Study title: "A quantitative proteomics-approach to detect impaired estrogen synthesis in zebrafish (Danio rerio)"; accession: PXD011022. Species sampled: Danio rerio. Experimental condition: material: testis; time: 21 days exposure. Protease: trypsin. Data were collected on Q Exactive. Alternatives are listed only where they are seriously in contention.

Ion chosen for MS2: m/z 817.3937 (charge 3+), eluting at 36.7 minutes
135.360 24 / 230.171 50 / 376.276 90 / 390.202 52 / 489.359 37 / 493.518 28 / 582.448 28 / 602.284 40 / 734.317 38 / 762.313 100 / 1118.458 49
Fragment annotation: 230.171 [tag ion]; 376.276 [y1]; 390.202 [b1]; 489.359 [y2]; 602.284 [b3]; 734.317 [a4]; 762.313 [b4]; 1118.458 [b7]
Rank 1: (+229.16)-C(+57.02)PDC(+57.02)PMQLSGDNEEVLK(+229.16) (probable)
Modified residues: a TMT 6/10/11-plex tag on the N-terminus, carbamidomethylation on C1, carbamidomethylation on C4 and a TMT 6/10/11-plex tag on K17
Monoisotopic mass: 2449.1693 Da
Error: -4.1 ppm
Intensity explained: 85%
Backbone bonds with an ion: 6 of 16
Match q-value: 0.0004
Protein's organism: Danio rerio
Order taken from the database: P2-D3, P5-Q7, L8-V15